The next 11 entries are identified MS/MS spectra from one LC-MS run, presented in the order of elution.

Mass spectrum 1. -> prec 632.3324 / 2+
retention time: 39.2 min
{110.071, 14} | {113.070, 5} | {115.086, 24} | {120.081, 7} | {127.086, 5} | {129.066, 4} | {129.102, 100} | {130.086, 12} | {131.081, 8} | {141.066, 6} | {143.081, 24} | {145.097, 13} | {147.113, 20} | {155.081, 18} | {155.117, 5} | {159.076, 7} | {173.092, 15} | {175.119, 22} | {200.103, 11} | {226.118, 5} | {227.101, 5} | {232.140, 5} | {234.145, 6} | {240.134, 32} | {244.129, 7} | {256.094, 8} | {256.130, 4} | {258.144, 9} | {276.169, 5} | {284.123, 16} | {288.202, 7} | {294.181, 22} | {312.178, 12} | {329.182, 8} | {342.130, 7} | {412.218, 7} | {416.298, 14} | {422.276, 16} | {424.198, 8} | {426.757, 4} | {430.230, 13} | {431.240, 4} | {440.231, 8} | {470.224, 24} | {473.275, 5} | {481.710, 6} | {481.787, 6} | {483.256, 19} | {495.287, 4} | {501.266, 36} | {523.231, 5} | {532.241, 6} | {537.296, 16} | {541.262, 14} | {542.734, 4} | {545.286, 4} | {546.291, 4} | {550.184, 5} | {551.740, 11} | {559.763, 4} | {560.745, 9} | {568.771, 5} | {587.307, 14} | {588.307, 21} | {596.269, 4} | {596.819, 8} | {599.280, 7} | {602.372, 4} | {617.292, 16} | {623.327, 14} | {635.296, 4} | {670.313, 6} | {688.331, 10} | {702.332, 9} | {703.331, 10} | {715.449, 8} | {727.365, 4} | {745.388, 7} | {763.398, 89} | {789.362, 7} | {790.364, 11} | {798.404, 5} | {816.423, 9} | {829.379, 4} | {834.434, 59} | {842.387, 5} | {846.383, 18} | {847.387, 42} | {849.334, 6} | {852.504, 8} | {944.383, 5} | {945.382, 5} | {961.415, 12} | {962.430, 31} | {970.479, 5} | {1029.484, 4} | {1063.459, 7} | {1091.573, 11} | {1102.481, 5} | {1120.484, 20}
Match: ATEKAPEDKFK
Posterior probability: 0.99
Modified residues: none
Explained intensity: 47%
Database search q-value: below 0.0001
Peak annotations:
- y1-H2O, 129.102
- y6, 763.398
- y7, 834.434
- b5, 501.266
- int. PEDK, 470.224
- y2, 294.181
- y1, 147.113
- b5-H2O, 483.256
- b2-H2O, 155.081
- y3, 422.276
- b3-H2O, 284.123
- int. PEDKF, 617.292
- b2, 173.092
- precursor-H2O++, 623.327
- b4, 430.230
- a2, 145.097
- y1-NH3, 130.086
- y9, 1091.573
- y7-H2O, 816.423
- y10++, 596.819
- int. EKA, 329.182
- y6-H2O, 745.388
- imm. F, 120.081
- int. PED, 342.130
- b4-H2O, 412.218
- a5, 473.275
- y2-H2O, 276.169
- b8, 842.387
- b9, 970.479
- y9++, 546.291
- b7, 727.365
Probably co-isolated: AAGTDGSDFQHR (2+, m/z 631.28): b2 143.081, y1 175.119, b3 200.103, y2 312.178, y4 587.307, y5 702.332, y6 789.362, y7 846.383, y8 961.415

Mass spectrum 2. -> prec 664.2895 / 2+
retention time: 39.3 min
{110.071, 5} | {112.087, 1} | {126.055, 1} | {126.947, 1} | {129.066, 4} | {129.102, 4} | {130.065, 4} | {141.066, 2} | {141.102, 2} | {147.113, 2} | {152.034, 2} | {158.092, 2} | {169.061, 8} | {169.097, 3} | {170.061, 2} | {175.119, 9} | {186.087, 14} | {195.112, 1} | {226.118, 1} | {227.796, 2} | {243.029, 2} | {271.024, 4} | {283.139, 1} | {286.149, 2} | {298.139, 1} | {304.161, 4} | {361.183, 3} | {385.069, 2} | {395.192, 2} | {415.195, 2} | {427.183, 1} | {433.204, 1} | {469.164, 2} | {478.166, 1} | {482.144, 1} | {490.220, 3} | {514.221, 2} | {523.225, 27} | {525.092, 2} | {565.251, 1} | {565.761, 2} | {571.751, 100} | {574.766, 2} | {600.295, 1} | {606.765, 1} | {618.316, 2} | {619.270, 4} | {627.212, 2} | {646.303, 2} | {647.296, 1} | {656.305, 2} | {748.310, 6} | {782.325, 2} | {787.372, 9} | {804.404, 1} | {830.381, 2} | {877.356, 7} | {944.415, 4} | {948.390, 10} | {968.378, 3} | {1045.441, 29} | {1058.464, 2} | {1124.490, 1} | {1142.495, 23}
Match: GQPPAEEEEGER
Posterior probability: 0.99
Modified residues: none
Explained intensity: 76%
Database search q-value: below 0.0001
Peak annotations:
- y10++, 571.751
- y9, 1045.441
- y9++, 523.225
- y10, 1142.495
- b2, 186.087
- y8, 948.390
- y1, 175.119
- b2-NH3, 169.061
- y7, 877.356
- y6, 748.310
- y5, 619.270
- y2, 304.161
- y3, 361.183
- int. PA, 169.097
- y4, 490.220
- y2-H2O, 286.149
- a2, 158.092
- int. PPAE, 395.192
- int. PA-CO, 141.102
- y9-H2O++, 514.221
- int. PAE, 298.139
- imm. R-NH3, 112.087
- y10-H2O, 1124.490
- int. QP, 226.118
- int. PP, 195.112
- int. PAEE, 427.183
- b3, 283.139

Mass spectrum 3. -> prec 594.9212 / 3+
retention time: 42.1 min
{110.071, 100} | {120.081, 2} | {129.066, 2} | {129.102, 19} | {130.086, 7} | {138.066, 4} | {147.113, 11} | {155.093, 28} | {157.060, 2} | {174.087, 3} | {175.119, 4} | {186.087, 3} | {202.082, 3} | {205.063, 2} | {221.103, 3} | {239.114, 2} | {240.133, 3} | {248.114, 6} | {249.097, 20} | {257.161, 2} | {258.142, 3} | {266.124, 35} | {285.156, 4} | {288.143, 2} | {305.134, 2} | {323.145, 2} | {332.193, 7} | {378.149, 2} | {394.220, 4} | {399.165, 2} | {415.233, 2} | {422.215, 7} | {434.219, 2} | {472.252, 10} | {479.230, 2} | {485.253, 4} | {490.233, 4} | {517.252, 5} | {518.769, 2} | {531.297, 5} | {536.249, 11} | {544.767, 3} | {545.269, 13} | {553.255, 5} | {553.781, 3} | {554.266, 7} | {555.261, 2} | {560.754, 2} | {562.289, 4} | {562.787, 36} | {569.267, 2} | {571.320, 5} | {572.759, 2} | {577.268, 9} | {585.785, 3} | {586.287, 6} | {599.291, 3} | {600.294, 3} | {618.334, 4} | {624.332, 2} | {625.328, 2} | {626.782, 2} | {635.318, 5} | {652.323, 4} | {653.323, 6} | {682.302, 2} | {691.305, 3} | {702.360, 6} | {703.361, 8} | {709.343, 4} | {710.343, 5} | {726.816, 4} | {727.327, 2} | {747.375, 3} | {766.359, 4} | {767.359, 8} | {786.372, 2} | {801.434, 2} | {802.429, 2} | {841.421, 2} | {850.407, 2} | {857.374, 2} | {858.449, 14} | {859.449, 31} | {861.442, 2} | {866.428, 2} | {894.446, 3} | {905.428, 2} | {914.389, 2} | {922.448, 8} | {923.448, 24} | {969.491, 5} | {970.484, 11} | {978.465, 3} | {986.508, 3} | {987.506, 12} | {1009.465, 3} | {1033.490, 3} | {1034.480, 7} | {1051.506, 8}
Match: NSEAEDQDFEKNNSR
Posterior probability: 0.90
Modified residues: none
Explained intensity: 6%
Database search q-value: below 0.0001
Peak annotations:
- y4, 490.233
- y1, 175.119
- y5, 618.334
- y12++, 726.816
- y7, 894.446
- y8, 1009.465
- y6, 747.375
- y11++, 691.305
- a2, 174.087
- b2, 202.082
- y9-NH3++, 560.754
- y10++, 626.782
- y9++, 569.267
- imm. F, 120.081
- y11-H2O++, 682.302

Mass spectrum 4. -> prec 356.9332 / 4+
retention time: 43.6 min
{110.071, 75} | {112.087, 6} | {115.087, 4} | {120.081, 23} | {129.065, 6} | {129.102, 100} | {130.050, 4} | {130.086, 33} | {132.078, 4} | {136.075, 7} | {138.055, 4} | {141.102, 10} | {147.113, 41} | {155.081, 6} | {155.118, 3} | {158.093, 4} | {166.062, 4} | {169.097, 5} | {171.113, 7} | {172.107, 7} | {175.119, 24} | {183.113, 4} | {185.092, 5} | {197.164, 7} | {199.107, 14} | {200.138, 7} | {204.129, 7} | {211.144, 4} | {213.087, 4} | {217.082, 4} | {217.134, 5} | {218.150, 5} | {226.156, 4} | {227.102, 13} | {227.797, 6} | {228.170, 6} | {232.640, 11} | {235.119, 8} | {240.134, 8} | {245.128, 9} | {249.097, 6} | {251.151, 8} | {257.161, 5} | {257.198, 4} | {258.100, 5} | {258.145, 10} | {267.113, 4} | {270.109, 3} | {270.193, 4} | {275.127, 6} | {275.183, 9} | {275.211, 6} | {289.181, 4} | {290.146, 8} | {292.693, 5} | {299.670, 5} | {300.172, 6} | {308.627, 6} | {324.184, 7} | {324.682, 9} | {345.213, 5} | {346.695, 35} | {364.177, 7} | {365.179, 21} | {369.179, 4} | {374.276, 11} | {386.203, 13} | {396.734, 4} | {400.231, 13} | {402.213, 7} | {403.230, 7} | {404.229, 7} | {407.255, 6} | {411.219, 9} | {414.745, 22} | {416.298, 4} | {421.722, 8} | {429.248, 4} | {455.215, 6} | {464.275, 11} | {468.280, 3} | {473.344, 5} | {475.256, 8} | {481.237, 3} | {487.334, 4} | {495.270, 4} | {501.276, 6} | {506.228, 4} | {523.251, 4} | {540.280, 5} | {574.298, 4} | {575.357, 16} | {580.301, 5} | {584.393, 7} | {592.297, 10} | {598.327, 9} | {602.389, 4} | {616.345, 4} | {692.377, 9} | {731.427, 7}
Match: RLHGLDEEAEQK
Posterior probability: 0.99
Modified residues: none
Explained intensity: 41%
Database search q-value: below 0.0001
Peak annotations:
- y1-H2O, 129.102
- imm. H, 110.071
- y1, 147.113
- b6++, 346.695
- y1-NH3, 130.086
- y3-H2O, 386.203
- b4++, 232.640
- b4, 464.275
- y2-NH3, 258.145
- b7++, 411.219
- b6, 692.377
- y4, 475.256
- b7-H2O++, 402.213
- b3++, 204.129
- b3, 407.255
- imm. R-NH3, 112.087
- y2-H2O, 257.161
- b2, 270.193
- b5++, 289.181
Probably co-isolated: KLPEEVVKK (3+, m/z 357.22): y3 374.276, b4 468.280, y4 473.344, y5 602.389, y6 731.427

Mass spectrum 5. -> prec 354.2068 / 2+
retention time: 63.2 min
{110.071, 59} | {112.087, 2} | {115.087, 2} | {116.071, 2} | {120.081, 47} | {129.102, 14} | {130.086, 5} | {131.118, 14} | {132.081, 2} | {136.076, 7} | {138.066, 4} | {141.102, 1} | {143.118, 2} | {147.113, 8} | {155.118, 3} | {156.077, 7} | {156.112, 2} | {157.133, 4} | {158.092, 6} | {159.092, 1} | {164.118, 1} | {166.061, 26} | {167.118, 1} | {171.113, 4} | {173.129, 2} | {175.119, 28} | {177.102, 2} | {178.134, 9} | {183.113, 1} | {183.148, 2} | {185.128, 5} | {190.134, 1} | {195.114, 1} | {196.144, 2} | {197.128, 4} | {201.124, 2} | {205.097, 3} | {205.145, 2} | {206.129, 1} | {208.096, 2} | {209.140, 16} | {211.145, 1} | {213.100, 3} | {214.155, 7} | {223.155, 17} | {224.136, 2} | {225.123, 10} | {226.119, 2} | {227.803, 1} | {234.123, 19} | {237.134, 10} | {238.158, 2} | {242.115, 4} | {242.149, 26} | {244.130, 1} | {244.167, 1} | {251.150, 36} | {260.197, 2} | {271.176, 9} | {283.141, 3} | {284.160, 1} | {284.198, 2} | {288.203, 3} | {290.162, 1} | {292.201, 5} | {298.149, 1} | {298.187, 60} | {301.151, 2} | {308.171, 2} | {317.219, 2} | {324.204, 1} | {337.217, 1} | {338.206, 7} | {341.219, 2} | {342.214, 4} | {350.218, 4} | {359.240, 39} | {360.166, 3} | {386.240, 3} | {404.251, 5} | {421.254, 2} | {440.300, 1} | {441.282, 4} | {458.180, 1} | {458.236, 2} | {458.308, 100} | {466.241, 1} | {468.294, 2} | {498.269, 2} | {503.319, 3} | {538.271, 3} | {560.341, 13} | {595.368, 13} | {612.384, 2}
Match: FGVSGIK
Posterior probability: 0.90
Modified residues: none
Explained intensity: 14%
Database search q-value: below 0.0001
Peak annotations:
- imm. F, 120.081
- y1-H2O, 129.102
- y6, 560.341
- y1, 147.113
- y4, 404.251
- y1-NH3, 130.086
- y4-H2O, 386.240
- b2, 205.097
- y5, 503.319
- y3, 317.219
- a2, 177.102
- y2, 260.197

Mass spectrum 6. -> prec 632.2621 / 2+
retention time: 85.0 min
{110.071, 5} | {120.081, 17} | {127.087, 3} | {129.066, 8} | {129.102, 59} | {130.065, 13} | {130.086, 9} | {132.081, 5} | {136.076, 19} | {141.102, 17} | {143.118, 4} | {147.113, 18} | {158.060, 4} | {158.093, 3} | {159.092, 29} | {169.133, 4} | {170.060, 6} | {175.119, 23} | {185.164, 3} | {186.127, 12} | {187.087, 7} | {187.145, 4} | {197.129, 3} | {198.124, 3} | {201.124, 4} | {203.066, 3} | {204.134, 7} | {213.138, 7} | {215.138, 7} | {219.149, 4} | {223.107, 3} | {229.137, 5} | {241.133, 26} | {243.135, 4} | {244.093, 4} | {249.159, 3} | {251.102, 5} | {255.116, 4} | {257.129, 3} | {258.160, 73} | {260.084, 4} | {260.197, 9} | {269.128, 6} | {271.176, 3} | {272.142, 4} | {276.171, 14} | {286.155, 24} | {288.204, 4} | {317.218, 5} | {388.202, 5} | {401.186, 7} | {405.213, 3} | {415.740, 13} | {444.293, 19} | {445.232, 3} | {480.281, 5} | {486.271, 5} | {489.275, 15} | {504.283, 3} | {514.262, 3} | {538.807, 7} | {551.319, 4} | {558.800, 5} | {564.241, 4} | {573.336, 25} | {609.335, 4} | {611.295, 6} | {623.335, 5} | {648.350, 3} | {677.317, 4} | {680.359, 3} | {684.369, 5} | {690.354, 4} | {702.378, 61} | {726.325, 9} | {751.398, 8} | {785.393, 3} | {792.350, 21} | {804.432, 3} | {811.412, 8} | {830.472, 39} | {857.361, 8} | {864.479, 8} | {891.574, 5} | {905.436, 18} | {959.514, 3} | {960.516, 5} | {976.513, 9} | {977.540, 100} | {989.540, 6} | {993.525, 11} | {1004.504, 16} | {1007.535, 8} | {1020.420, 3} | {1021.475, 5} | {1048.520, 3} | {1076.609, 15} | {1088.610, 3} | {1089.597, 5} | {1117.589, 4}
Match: GADYMDC(+57.02)LYR
Posterior probability: 0.90
Modified residues: carbamidomethylation on C7
Explained intensity: 8%
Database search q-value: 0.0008
Peak annotations:
- y1, 175.119
- imm. Y, 136.076
- y5, 726.325
- y6, 857.361
- b2, 129.066
- y4, 611.295
- b3, 244.093
- y7, 1020.420
- y1-NH3, 158.093
Probably co-isolated: WVFKEEGVLR (2+, m/z 631.85): b2 286.155, y2 288.204, y4 444.293, y5 573.336, y6 702.378, y7 830.472, y8 977.540, y9 1076.609

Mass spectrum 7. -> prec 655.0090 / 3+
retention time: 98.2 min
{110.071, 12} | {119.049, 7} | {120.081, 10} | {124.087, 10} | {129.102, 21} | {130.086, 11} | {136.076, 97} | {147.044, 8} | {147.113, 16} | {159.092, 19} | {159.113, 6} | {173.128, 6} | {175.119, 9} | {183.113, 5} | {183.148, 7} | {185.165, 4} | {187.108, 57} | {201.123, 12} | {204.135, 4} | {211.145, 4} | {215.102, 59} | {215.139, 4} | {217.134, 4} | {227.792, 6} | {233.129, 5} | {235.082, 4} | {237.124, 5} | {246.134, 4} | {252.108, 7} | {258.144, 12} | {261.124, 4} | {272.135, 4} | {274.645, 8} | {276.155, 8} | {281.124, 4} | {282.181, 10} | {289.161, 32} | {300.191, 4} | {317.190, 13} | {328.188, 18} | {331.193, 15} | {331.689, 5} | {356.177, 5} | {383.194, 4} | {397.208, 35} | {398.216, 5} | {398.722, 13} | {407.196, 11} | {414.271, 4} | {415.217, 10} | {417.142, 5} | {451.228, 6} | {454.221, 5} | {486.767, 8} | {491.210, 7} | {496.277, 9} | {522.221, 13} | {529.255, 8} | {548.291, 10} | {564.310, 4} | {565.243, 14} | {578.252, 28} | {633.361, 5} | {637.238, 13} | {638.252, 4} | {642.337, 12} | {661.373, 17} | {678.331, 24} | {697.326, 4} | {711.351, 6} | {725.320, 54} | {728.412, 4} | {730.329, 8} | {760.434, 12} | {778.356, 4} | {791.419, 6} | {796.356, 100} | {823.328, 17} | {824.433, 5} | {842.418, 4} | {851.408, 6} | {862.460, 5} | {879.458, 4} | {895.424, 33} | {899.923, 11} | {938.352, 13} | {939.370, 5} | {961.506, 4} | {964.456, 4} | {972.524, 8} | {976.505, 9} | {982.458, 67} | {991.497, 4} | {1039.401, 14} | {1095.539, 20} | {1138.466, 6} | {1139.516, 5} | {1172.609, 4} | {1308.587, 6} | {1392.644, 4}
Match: NHQGQLIAEPFFHLPSK
Posterior probability: 0.90
Modified residues: none
Explained intensity: 14%
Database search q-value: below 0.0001
Peak annotations:
- b6, 678.331
- y1-H2O, 129.102
- y1, 147.113
- y3, 331.193
- b5, 565.243
- imm. H, 110.071
- y1-NH3, 130.086
- imm. F, 120.081
- y8++, 486.767
- y8, 972.524
- b2, 252.108
- b7, 791.419
- b8, 862.460
- y6, 728.412
- b2-NH3, 235.082
- b9, 991.497
- y10, 1172.609
- y5-NH3, 564.310
Probably co-isolated: DVLSVAFSSDNR (2+, m/z 655.32): y1 175.119, b2 215.102, y2 289.161, b3 328.188, b4 415.217, y5 578.252, y6 725.320, y7 796.356, y8 895.424, y9 982.458, y10 1095.539

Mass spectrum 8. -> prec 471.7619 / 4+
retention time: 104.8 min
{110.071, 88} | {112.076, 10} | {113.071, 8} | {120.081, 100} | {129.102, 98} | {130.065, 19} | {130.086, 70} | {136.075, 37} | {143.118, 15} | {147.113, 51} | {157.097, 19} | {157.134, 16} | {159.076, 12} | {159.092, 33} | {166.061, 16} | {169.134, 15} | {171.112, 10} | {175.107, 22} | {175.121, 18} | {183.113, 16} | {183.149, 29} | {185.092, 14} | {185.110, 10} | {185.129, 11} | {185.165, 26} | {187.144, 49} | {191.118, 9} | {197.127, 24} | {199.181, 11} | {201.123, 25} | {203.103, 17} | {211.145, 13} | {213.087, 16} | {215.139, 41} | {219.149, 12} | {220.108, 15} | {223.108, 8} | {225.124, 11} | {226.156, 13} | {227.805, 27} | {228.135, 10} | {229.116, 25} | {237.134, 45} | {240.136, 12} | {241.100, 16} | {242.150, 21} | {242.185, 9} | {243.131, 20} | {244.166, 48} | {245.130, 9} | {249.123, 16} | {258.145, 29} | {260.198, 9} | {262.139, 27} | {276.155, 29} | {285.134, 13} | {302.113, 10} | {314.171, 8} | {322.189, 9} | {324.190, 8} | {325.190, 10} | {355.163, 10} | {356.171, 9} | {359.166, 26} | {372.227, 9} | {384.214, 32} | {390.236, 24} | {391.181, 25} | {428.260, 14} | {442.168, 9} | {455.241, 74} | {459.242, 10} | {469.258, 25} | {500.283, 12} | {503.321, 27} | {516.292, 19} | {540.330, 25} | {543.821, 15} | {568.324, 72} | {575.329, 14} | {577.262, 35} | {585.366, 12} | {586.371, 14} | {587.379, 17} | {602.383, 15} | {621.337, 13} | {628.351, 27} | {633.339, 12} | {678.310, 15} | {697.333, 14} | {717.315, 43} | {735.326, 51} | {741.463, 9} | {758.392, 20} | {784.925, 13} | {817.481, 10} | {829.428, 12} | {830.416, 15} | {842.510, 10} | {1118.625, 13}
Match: TTIEAIHGLMSQVIKDK
Posterior probability: 0.99
Modified residues: none
Explained intensity: 24%
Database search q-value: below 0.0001
Peak annotations:
- y1-H2O, 129.102
- imm. H, 110.071
- y1-NH3, 130.086
- y1, 147.113
- y11++, 628.351
- y4, 503.321
- y2, 262.139
- y3, 390.236
- a2, 175.107
- b2, 203.103
- y5, 602.383
- b2-H2O, 185.092
- y10, 1118.625
- y14++, 784.925
- y5-NH3, 585.366
- y7, 817.481
- y3-H2O, 372.227
Probably co-isolated: VHFALLGTWDEK (3+, m/z 472.58): b2 237.134, y2 276.155, y3 391.181, b4 455.241, b5 568.324, y4 577.262, y5 678.310, y6 735.326

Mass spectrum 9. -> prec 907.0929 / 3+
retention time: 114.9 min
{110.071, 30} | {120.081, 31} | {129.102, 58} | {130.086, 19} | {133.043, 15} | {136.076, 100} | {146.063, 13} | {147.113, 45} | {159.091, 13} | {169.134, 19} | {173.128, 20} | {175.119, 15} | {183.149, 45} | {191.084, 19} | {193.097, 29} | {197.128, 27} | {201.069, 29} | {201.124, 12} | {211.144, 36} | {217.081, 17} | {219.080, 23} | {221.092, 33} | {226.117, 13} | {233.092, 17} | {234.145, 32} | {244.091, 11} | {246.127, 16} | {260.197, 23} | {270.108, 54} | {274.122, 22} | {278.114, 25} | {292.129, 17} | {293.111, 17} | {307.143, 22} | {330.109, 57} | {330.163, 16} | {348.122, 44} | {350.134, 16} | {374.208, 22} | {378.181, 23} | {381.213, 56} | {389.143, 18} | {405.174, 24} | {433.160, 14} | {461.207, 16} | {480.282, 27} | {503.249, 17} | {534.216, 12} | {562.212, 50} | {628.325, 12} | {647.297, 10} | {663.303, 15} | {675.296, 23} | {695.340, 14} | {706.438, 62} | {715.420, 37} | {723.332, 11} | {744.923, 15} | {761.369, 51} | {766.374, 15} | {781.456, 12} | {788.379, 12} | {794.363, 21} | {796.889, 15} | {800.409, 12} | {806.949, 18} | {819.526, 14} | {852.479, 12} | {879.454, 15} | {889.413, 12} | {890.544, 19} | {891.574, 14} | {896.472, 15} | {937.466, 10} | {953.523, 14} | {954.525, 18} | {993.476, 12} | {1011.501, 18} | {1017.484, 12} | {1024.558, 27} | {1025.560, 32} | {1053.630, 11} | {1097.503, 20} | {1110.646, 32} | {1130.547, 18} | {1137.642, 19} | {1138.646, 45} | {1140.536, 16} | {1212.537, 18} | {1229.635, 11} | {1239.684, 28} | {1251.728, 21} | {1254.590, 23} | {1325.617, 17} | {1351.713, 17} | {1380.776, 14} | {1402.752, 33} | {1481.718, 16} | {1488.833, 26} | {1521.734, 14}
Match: MSELC(+57.02)IDFNKNLNEDDTSLVFSK
Posterior probability: 0.99
Modified residues: carbamidomethylation on C5
Explained intensity: 26%
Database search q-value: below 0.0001
Peak annotations:
- y1-H2O, 129.102
- b3-H2O, 330.109
- y3, 381.213
- y1, 147.113
- b3, 348.122
- y2, 234.145
- imm. F, 120.081
- b2-H2O, 201.069
- y4, 480.282
- y11, 1254.590
- b2, 219.080
- y1-NH3, 130.086
- a2, 191.084
- y9, 1011.501
- y13, 1481.718
- int. SEL, 330.163
- y10, 1140.536
- b4, 461.207
- y8-NH3, 879.454
- imm. C(cam), 133.043
- y8, 896.472
- y14-NH3++, 796.889
- y17++, 993.476

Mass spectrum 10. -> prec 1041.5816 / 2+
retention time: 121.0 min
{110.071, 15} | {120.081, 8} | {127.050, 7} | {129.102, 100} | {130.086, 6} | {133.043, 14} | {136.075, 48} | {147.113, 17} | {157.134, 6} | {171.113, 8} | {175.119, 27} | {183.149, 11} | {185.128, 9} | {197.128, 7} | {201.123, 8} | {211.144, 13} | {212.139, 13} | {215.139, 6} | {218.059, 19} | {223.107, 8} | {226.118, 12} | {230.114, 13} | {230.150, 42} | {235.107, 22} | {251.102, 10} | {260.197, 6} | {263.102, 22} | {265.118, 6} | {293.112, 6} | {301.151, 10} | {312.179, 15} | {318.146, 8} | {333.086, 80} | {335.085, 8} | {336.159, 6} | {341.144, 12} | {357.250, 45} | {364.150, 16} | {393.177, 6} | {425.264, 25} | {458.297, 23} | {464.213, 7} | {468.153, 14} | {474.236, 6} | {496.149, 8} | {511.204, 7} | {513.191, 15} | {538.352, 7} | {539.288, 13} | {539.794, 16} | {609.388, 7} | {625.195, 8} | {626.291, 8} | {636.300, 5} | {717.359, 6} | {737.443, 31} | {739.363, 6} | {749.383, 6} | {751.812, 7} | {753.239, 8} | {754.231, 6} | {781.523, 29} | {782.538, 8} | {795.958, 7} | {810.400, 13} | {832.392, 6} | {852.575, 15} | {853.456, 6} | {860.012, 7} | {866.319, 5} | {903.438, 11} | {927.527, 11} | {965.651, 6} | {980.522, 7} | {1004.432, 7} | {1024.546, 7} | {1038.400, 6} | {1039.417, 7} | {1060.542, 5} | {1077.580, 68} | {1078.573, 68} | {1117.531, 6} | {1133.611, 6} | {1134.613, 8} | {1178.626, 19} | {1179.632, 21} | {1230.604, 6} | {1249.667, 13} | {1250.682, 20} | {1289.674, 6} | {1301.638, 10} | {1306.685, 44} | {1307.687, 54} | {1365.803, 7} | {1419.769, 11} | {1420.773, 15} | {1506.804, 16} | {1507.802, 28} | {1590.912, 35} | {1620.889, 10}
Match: DFTKPQDGDIIAPLITPLK
Posterior probability: 0.99
Modified residues: none
Explained intensity: 26%
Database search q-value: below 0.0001
Peak annotations:
- y1-H2O, 129.102
- y3, 357.250
- y15, 1590.912
- y7, 781.523
- y4, 458.297
- a2, 235.107
- b2, 263.102
- y1, 147.113
- b3, 364.150
- b12, 1301.638
- imm. F, 120.081
- y15++, 795.958
- b9, 1004.432
- y13, 1365.803
- y16++, 860.012
- y2, 260.197
- y9, 965.651
- b10, 1117.531
- b6, 717.359
- b11, 1230.604
- b7, 832.392
- y1-NH3, 130.086
- a3, 336.159
- b4-H2O, 474.236

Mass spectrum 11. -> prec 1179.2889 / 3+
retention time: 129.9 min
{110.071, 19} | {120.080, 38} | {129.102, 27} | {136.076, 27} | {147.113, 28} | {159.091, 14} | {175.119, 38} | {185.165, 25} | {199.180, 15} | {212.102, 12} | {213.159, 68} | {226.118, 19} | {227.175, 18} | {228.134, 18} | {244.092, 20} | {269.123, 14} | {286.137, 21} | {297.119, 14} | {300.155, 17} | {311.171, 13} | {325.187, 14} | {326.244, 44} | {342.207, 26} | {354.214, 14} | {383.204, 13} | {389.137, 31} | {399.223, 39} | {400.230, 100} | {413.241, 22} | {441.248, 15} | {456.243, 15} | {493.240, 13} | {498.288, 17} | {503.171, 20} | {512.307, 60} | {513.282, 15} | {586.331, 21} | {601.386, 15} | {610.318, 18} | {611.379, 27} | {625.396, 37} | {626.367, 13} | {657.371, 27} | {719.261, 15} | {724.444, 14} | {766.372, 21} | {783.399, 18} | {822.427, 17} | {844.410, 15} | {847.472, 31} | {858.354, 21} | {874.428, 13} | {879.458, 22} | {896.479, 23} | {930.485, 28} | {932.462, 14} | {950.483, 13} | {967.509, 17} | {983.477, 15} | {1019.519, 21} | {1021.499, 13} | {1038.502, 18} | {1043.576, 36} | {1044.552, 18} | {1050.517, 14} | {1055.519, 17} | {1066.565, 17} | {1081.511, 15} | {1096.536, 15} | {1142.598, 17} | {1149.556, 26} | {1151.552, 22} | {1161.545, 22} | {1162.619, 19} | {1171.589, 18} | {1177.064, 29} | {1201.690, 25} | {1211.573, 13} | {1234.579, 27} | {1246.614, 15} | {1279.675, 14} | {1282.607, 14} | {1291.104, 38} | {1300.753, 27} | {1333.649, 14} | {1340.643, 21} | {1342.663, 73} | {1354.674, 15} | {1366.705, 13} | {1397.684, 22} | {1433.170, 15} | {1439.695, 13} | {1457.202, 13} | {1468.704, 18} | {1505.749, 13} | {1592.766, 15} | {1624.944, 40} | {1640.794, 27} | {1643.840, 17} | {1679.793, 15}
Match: VIIIDAVQPGNILDSFTVC(+57.02)NSHVLC(+57.02)IASVPGAR
Posterior probability: 0.90
Modified residues: carbamidomethylation on C19 and carbamidomethylation on C25
Explained intensity: 38%
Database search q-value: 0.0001
Peak annotations:
- y4, 400.230
- y25++, 1342.663
- b2, 213.159
- b3, 326.244
- int. IDAV, 399.223
- y1, 175.119
- imm. F, 120.080
- b6, 625.396
- y10, 1043.576
- y9, 930.485
- y15, 1640.794
- y7, 657.371
- a2, 185.165
- y26-H2O++, 1397.684
- int. IIDA, 413.241
- int. DAV, 286.137
- y6, 586.331
- imm. H, 110.071
- int. PGA, 226.118
- int. PGNILD, 610.318
- int. IDA, 300.155
- y10-H2O++, 513.282
- int. NILD, 456.243
- y25-H2O++, 1333.649
- int. VQP, 325.187
- int. PGN, 269.123
- y12, 1279.675
- y4-NH3, 383.204
- y13, 1366.705

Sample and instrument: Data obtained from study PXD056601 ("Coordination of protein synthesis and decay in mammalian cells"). Species sampled: Mus musculus. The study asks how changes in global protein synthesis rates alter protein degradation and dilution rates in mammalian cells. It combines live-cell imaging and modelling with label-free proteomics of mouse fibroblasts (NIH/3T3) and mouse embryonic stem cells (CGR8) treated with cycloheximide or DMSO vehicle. The digesting enzyme was trypsin. Run on Orbitrap Exploris 480, fragmented with HCD.